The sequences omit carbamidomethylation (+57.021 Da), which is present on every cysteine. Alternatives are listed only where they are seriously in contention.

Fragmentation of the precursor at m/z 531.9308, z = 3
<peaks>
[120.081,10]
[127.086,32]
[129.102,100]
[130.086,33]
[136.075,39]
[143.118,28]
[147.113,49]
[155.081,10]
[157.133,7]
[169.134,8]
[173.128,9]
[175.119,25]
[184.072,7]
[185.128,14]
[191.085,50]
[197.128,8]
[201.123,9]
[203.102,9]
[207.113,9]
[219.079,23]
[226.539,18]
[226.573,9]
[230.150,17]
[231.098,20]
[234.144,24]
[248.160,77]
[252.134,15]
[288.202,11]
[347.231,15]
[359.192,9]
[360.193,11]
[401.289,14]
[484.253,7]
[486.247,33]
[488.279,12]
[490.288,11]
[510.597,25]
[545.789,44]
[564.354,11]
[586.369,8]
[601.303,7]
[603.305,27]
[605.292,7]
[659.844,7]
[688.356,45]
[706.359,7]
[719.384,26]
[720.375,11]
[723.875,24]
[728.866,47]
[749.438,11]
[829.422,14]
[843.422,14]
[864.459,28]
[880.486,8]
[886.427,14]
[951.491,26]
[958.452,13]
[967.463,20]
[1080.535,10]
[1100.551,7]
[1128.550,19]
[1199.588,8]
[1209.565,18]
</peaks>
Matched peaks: 147.113: y1 +K | 248.160: y2 +T | 490.288: y4 +LE | 706.359: y6 +SE | 488.279: y8++ +RL | 545.789: y9++ +D | 603.305: y10++ +D | 659.844: y11++ +L | 688.356: y12++ +G | 723.875: y13++ +A | 219.079: b2 +M[+15.9949]A | 129.102: y1-H2O | 130.086: y1-NH3 | 230.150: y2-H2O | 359.192: y3-H2O | 155.081: b2-CH4SO | 191.085: a2 | 510.597: prec-CH4SO+++
Top hit: M[+15.9949]AGLDDRLSELETK
Certainty: secure
Mods: oxidation on M1
Formula: C65H112N18O26S
Calculated mass: 1592.7716 Da
Explained intensity: 44%
Source protein: S-layer protein (Ferpe_1923, H9UEM9)
Taxon: Fervidobacterium pennivorans
Neutral mass: 1592.771 Da
Termini: one end was not made by the enzyme

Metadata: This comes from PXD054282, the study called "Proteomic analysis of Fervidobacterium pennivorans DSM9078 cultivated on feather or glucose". The sample was taken from Fervidobacterium pennivorans DSM 9078. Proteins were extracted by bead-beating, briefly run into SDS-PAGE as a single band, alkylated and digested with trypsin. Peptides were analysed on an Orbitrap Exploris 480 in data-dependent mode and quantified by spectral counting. Experimental condition: strain: DSM 9078; genome: CP003260. Proteins were proteolysed with trypsin. Instrument | Orbitrap Exploris 480.